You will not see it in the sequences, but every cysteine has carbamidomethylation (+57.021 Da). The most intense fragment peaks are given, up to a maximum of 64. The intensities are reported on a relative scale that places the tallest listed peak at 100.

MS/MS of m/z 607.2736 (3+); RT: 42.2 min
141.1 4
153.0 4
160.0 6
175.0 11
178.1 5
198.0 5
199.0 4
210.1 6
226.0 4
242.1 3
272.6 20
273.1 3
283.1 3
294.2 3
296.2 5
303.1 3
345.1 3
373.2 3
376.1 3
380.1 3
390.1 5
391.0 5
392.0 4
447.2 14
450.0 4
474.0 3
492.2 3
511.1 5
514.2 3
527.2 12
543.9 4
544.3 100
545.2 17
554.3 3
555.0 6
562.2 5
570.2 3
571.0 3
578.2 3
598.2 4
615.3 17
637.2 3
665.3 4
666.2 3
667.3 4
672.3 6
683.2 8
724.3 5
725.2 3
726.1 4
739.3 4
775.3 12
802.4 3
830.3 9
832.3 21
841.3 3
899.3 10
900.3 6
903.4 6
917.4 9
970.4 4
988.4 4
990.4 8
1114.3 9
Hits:
1) KFDEYFSAGCAPGSQR, 99%
Modified residues: only the fixed ones
Formula: C79H114N22O26S
Monoisotopic mass: 1818.7995 Da
Cleavages seen: 10 of 15
Observed mass: 1818.799 Da
Peptide ends: one end was not made by the enzyme
Order not shown by the fragments: K1-Y5, G13-S14
Ions assigned:
* 175.0 = y1
* 272.6 = y5²⁺
* 303.1 = y2
* 447.2 = y4
* 492.2 = a4
* 527.2 = y5-NH3
* 544.3 = y5
* 545.2 = y5 M+1
* 598.2 = y6-NH3
* 615.3 = y6
* 665.3 = b5-H2O
* 683.2 = b5
* 775.3 = y7
* 802.4 = a6
* 830.3 = b6
* 832.3 = y8
* 899.3 = b7-H2O
* 900.3 = b7-H2O M+1
* 903.4 = y9
* 917.4 = b7
* 970.4 = b8-H2O
* 988.4 = b8
* 990.4 = y10

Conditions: Protease used: trypsin. Fragmentation was done with HCD. Fragments were measured at unit resolution, so match them within 0.5 m/z.